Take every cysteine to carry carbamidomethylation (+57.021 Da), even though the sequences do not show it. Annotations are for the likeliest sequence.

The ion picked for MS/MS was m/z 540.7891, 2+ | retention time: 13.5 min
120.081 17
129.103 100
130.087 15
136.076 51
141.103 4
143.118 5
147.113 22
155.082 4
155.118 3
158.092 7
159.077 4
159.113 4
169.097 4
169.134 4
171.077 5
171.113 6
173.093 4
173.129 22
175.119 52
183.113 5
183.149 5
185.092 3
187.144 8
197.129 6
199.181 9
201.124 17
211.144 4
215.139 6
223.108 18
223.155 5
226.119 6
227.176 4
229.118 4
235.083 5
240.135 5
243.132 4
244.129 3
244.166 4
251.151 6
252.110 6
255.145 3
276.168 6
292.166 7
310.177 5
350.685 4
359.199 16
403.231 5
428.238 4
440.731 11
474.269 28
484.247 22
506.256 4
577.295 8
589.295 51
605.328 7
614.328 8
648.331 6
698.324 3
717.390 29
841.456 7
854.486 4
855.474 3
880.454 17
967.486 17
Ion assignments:
175.119,y1
403.231,y3
474.269,y4
589.295,y5
717.390,y6
359.199,y6++
880.454,y7
440.731,y7++
967.486,y8
484.247,y8++
201.124,b2
158.092,y1-NH3
350.685,y6-NH3++
183.113,b2-H2O
173.129,a2
229.118,int(LD)
244.129,int(KD)
292.166,int(YK)
136.076,imm. Y
Best hit: ISYKDALDR
Est. probability: 0.99
Formula: C47H77N13O16
Matched intensity: 50%
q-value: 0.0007
Protein's organism: Homo sapiens
Order taken from the database: L7-D8

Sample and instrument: organism=Homo sapiens. Sample conditions: strain: Panc-1; material: pancreatic ductal adenocarcinoma cells; treatment: pull-down with bait Flag-PAI-1; extract: anti-Flag immunoprecipitate. Proteins were subjected to digestion with trypsin. Tandem mass spectra were obtained on Q Exactive Plus by means of HCD fragmentation.